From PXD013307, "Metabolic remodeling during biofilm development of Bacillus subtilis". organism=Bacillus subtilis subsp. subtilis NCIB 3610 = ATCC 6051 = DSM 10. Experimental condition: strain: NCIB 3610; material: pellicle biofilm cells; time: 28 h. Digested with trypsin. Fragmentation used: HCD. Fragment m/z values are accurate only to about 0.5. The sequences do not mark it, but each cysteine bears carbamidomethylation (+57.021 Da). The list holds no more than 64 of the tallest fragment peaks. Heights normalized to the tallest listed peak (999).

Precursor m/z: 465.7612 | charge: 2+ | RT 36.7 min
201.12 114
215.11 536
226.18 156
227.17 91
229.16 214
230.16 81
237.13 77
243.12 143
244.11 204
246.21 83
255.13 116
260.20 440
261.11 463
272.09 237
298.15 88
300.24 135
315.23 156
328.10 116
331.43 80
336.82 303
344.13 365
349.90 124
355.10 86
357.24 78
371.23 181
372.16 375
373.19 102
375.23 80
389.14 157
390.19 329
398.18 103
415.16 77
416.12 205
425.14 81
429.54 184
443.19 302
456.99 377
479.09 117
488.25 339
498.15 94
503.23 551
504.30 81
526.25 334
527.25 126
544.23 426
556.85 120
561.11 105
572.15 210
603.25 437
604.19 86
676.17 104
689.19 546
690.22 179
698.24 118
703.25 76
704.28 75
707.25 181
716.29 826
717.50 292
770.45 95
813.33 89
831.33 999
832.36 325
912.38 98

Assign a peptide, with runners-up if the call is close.
VDLDVEIK
How sure: very strong

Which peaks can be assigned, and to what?
260.20,y2+
389.14,y3+
488.25,y4+
603.25,y5+
716.29,y6+
831.33,y7+
215.11,b2+
328.10,b3+
443.19,b4+
243.12,y2-NH3+
371.23,y3-H2O+
813.33,y7-H2O+
425.14,b4-H2O+
300.24,a3+
415.16,a4+
456.99,p-H2O++
604.19,y5+ M+1
832.36,y7+ M+1

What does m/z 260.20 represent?
m/z 260.20 is assigned as y2+, that is, the last 2 residues (IK), charge 1+.

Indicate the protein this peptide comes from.
Uncharacterized protein YvbH (yvbH, O32245), residues 95 to 102.

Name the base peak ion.
m/z 831.33 is assigned as y7+, that is, the last 7 residues (DLDVEIK), charge 1+.